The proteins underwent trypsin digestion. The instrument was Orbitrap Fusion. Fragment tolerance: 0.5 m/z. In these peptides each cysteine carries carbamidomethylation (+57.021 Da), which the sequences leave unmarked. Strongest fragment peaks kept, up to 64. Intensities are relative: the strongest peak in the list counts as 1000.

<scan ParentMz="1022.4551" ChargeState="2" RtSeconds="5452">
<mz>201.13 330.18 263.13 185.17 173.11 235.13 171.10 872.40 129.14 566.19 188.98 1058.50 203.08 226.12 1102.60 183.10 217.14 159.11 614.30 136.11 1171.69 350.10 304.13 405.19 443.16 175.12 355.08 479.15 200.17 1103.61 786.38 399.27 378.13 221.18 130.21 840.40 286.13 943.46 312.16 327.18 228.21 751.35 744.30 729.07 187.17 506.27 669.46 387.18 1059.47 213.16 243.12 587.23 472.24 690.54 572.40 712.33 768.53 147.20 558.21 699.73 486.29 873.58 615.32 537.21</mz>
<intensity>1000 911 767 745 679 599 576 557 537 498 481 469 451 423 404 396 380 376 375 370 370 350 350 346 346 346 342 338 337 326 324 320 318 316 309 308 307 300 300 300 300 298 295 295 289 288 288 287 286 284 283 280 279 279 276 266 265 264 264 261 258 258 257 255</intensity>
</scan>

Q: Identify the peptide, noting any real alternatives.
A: AEEIDKWADLTTSTDFDS
Chance of being right: 99%

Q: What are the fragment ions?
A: 221.18 (y2), 201.13 (b2), 330.18 (b3), 443.16 (b4), 558.21 (b5), 872.40 (b7), 943.46 (b8), 1058.50 (b9), 1171.69 (b10), 183.10 (b2-H2O), 312.16 (b3-H2O), 669.46 (b6-NH3), 173.11 (a2), 159.11 (immonium W), 873.58 (b7 isotope), 1059.47 (b9 isotope)

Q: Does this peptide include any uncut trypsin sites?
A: The enzyme failed to cut after K6, giving a count of 1.

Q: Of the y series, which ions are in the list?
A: y2.

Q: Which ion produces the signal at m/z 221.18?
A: It is y2 at m/z 221.18: the last 2 residues (DS), charge 1+.